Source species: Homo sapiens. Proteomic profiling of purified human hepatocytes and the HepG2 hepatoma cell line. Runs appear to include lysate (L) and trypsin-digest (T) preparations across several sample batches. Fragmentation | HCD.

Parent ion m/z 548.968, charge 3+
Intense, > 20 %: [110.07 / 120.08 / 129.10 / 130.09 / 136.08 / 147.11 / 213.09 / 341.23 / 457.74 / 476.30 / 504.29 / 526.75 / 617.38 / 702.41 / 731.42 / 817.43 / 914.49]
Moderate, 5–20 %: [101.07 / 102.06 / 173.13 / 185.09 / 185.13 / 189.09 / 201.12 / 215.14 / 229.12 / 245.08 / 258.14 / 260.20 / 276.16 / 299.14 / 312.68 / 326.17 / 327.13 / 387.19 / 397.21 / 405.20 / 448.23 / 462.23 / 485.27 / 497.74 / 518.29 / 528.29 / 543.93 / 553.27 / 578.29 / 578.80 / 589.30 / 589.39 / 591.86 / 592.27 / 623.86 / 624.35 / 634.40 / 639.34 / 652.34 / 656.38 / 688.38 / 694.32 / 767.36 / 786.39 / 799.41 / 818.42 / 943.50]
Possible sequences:
  RLAYINPDLALEEK - probable
Calculated monoisotopic mass: 1643.8883 Da; Bonds covered: 10 of 13; Protein: Stress-induced-phosphoprotein 1 (STIP1, P31948); Location: 351-364; Species: Homo sapiens; Observed mass: 1643.882 Da; Order taken from the database: R1-A3, L9-A10
Ions assigned: imm(E) = 102.06, y1-H2O = 129.10, y1-NH3 = 130.09, imm(Y) = 136.08, y1 = 147.11, internal PD-CO = 185.09, internal LA = 185.13, internal DL-CO = 201.12, internal PD = 213.09, internal DL = 229.12, y2-H2O = 258.14, y2 = 276.16, internal PDL = 326.17, internal NPD = 327.13, b3 = 341.23, y3-H2O = 387.19, internal PDLA = 397.21, y3 = 405.20, y8^2 = 457.74, a4 = 476.30, b4 = 504.29, y4 = 518.29, a5 = 589.39, b5 = 617.38, internal PDLALE = 639.34, y6 = 702.41, b6 = 731.42, y7 = 817.43, y8 = 914.49, b8 = 943.50